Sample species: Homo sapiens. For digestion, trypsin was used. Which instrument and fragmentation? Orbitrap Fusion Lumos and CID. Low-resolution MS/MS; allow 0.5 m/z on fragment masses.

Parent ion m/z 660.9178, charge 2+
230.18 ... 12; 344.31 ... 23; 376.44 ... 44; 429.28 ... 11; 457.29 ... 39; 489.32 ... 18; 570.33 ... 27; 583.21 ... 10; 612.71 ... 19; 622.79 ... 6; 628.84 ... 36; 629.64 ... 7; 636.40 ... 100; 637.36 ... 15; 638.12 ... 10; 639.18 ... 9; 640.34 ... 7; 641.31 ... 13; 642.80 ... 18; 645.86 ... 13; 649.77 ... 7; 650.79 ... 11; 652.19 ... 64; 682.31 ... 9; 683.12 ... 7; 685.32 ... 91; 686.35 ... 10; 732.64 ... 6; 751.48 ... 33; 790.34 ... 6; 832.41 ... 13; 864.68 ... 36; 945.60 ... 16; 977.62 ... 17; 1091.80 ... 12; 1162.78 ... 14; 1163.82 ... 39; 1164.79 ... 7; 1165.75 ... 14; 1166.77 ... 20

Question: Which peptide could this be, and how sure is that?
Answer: [TMT6plex]-NLLDFIK[TMT6plex]
Match probability: 95%

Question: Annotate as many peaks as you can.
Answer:
344.31,b(1)
376.44,y(4)^2 or y(1)
429.28,a(2)
457.29,b(2)
489.32,y(2)
570.33,b(3)
636.40,y(3)
637.36,y(3) 13C
652.19,p-18^2
685.32,b(4)
686.35,b(4) 13C
751.48,y(4)
832.41,b(5)
864.68,y(5)
945.60,b(6)
977.62,y(6)